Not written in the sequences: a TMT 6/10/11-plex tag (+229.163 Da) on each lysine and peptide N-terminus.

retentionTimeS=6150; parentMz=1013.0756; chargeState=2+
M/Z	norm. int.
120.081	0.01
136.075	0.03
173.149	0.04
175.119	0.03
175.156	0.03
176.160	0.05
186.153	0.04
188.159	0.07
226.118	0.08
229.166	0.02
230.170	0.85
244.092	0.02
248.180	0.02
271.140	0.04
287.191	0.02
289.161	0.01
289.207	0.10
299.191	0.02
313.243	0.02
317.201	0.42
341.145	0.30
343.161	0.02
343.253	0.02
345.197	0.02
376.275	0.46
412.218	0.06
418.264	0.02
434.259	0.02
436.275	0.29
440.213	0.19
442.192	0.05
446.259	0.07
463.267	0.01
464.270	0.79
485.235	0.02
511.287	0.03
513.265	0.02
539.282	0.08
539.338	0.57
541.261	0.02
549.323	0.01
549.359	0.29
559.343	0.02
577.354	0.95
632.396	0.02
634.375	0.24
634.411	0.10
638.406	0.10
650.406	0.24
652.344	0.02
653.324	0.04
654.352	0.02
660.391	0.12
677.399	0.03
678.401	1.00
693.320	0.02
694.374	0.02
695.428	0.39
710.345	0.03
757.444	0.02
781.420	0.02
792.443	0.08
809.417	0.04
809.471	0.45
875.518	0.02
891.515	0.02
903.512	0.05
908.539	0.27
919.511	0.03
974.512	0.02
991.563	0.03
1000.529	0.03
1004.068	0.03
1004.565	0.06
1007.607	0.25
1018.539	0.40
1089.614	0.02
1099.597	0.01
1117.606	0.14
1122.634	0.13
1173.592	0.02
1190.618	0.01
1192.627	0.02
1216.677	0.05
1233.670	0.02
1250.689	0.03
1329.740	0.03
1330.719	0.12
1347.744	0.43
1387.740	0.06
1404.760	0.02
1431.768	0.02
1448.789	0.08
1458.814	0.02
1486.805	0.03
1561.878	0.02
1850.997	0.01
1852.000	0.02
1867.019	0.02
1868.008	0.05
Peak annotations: 120.081 = imm. F | 136.075 = imm. Y | 226.118 = int(PQ) | 230.170 = tag ion | 244.092 = int(QD) | 271.140 = int(VNG) | 289.207 = a1 | 317.201 = b1 | 341.145 = int(PQD) | 343.161 = int(QDV) | 376.275 = y1 | 436.275 = a2 | 440.213 = int(PQDV) | 442.192 = int(TPQD) | 446.259 = b2-H2O | 464.270 = b2 | 539.282 = int(PQDVV) | 539.338 = y2 | 549.359 = a3 | 559.343 = b3-H2O | 577.354 = b3 | 638.406 = y3 | 650.406 = a4 | 653.324 = int(PQDVVN) | 660.391 = b4-H2O | 678.401 = b4 | 695.428 = y4 | 757.444 = b5-H2O | 792.443 = y5-NH3 | 809.471 = y5 | 875.518 = a6 | 891.515 = y6-NH3 | 903.512 = b6 | 908.539 = y6 | 1000.529 = b7-H2O | 1004.068 = parent-H2O^2 | 1004.565 = parent-NH3^2 | 1007.607 = y7 | 1018.539 = b7 | 1089.614 = a8 | 1099.597 = b8-H2O | 1117.606 = b8 | 1122.634 = y8 | 1216.677 = b9 | 1233.670 = y9-NH3 | 1250.689 = y9 | 1329.740 = y10-H2O | 1330.719 = b10 | 1347.744 = y10 | 1387.740 = b11 | 1431.768 = y11-NH3 | 1448.789 = y11 | 1458.814 = a12 | 1486.805 = b12 | 1561.878 = y12
Candidate peptides:
#1 SFLTPQDVVNGVYK: 0.99
Modifications: only the fixed ones; Elemental formula: C88[13C]8H151N19[15N]2O26; Calculated monoisotopic mass: 2024.1348 Da; Mass error: +0.9 ppm; Share of listed intensity explained: 88%

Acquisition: Biological source: Drosophila melanogaster. Conditions of this sample: run type: fraction series; strain: w1118; material: thorax (skeletal muscle), male; mixed conditions: age 1 week and 8 weeks; fraction: 7. Digest: trypsin. Instrument and fragmentation method: Orbitrap Fusion, HCD.